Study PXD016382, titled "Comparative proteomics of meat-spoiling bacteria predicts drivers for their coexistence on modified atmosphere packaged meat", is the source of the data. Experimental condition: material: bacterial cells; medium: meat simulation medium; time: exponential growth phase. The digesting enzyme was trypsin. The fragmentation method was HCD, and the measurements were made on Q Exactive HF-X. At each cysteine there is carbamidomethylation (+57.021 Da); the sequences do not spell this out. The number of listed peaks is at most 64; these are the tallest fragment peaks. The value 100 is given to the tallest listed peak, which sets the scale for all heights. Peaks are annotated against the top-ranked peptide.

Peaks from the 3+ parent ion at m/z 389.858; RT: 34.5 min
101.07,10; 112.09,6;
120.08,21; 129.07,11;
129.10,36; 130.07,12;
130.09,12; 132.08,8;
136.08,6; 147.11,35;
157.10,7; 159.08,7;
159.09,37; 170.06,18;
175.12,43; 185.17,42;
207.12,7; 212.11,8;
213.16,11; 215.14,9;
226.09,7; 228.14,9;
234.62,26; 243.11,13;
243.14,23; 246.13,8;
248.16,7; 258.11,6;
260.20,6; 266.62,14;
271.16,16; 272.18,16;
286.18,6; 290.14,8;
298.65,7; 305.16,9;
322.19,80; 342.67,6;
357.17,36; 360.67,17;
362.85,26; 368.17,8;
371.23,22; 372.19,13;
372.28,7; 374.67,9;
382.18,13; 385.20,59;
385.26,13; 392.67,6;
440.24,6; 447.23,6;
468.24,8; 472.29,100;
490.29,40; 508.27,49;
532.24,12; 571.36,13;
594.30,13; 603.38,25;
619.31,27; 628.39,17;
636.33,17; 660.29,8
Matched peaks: imm Q at 101.07, imm R-NH3 at 112.09, imm F at 120.08, imm W at 159.09, y_1 at 175.12, y_3-NH3^2 at 246.13, b_4-NH3^2 at 258.11, b_4^2 at 266.62, b_2 at 271.16, y_2-NH3 at 305.16, y_2 at 322.19, b_3-NH3 at 368.17, b_3 at 385.20, b_4-CH4SO at 468.24, y_3 at 508.27, b_4 at 532.24, y_4-NH3 at 619.31, y_4 at 636.33, b_5 at 660.29
Possible identities: {"RNNM[Oxidation]QWFR": 0.99}
Mods: oxidation on M4; Molecular formula: C50H74N18O13S; Theoretical neutral mass: 1166.5403 Da; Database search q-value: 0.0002; Species: Carnobacterium maltaromaticum; Precursor neutral mass: 1166.552 Da; Residues whose order the peaks leave open: R1-N2